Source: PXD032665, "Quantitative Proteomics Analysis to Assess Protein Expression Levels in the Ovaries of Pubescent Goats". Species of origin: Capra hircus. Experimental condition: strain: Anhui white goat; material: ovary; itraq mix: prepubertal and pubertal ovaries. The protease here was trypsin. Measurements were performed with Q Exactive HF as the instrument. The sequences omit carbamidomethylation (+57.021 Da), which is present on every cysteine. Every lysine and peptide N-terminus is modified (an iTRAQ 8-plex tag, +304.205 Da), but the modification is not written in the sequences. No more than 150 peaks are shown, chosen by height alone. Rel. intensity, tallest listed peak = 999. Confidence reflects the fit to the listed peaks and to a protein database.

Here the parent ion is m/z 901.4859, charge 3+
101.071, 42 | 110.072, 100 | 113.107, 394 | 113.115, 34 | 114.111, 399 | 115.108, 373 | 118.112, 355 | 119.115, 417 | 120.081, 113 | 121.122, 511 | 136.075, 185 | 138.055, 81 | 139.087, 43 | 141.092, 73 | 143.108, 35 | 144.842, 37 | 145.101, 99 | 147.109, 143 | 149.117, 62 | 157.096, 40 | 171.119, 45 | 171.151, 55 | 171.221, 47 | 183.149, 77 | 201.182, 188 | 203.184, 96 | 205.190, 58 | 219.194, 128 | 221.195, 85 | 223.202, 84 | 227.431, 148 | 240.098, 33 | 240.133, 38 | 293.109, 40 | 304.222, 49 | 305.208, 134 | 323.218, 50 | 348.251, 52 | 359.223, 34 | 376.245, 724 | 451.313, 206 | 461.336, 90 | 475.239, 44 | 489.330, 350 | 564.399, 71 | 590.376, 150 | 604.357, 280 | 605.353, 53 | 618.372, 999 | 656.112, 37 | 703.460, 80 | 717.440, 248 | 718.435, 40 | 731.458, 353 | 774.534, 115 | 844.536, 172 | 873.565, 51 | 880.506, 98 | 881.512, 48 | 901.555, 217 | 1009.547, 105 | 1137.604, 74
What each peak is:
immonium Q: 101.07
tag reporter: 113.11
tag reporter: 113.12
tag reporter: 114.11
tag reporter: 115.11
tag reporter: 118.11
tag reporter: 119.12
tag reporter: 121.12
immonium Y: 136.08
internal VG: 157.10
internal YE: 293.11
whole tag: 305.21
a1: 348.25
b1: 376.25
y1: 451.31
a2: 461.34
b2: 489.33
y2: 564.40
b3: 604.36
b4: 717.44
y4: 774.53
y5-NH3: 844.54
b5: 880.51
b5 13C: 881.51
b6: 1009.55
b7: 1137.60
Suggested sequence: AIDIYEQVGTNAM[+15.9949]DSPLLK - 0.99
Chemical formula: C105[13C]14H196N28[15N]2O38S
Calculated mass: 2701.4458 Da
Mass error: -3.7 ppm
Explained intensity: 58%
Cleavages seen: 10 of 18
From protein: NSF attachment protein alpha (NAPA, A0A452FTQ1)
Residues the ladder does not order: V8-S15, P16-L17